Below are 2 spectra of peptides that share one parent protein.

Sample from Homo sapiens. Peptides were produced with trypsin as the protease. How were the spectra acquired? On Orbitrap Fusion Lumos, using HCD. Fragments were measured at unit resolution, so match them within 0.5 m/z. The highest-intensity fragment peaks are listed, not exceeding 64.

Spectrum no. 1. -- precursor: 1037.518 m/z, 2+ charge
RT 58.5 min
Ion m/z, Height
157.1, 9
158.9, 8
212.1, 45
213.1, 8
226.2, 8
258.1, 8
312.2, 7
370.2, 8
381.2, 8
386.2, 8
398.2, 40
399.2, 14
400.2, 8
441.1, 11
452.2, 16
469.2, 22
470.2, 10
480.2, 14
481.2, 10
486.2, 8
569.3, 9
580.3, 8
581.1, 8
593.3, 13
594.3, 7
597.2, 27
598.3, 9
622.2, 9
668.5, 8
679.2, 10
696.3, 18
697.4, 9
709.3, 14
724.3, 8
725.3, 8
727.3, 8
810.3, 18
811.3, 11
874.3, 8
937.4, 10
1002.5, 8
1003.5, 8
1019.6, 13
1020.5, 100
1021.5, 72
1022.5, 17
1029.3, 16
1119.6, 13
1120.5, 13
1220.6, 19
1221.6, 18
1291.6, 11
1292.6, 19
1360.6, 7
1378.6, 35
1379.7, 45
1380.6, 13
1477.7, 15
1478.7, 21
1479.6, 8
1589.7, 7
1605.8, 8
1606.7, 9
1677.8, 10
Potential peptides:
- PNWAQVSATVPITSC[+57.0215]SVEK, 0.98
Explained peaks:
622.2,y5+
709.3,y6+
810.3,y7+
1020.5,y9+
1119.6,y10+
1220.6,y11+
1291.6,y12+
1378.6,y13+
1477.7,y14+
1605.8,y15+
212.1,b2+
398.2,b3+
469.2,b4+
597.2,b5+
696.3,b6+
258.1,y2-H2O+
1002.5,y9-H2O+
1360.6,y13-H2O+
381.2,b3-NH3+
452.2,b4-NH3+
580.3,b5-NH3+
679.2,b6-NH3+
937.4,b9-H2O+
370.2,a3+
441.1,a4+
569.3,a5+
668.5,a6+
158.9,W immonium
399.2,b3+ isotope
598.3,b5+ isotope
697.4,b6+ isotope
811.3,y7+ isotope
1021.5,y9+ isotope
1221.6,y11+ isotope
1606.7,y15+ isotope

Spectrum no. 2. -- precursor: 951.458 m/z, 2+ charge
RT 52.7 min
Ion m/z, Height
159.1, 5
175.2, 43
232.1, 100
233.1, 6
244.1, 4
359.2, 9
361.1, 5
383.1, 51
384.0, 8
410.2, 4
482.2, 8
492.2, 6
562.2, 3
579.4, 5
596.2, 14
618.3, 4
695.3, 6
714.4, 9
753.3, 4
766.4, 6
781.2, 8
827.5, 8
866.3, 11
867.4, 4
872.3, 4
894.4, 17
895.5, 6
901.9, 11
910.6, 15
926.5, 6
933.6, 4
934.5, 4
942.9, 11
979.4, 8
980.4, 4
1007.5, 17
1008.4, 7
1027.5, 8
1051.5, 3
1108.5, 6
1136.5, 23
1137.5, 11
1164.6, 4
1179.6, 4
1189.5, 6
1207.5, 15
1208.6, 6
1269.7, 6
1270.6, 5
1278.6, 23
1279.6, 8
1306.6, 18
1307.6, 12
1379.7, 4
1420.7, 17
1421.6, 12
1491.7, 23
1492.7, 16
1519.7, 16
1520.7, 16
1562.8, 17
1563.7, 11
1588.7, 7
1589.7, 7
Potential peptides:
- RSDTGTYIIEAVNVC[+47.9847]GR, 0.90
Explained peaks:
175.2,y1+
232.1,y2+
383.1,y3+
482.2,y4+
596.2,y5+
695.3,y6+
766.4,y7+
244.1,b2+
359.2,b3+
618.3,b6+
781.2,b7+
894.4,b8+
1007.5,b9+
1136.5,b10+
1207.5,b11+
1306.6,b12+
1420.7,b13+
1519.7,b14+
1189.5,b11-H2O+
753.3,a7+
979.4,a9+
1108.5,a10+
1179.6,a11+
1278.6,a12+
1491.7,a14+
384.0,y3+ isotope
1137.5,b10+ isotope
1208.6,b11+ isotope
1307.6,b12+ isotope
1421.6,b13+ isotope
1520.7,b14+ isotope

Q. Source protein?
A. Titin (TTN, Q8WZ42).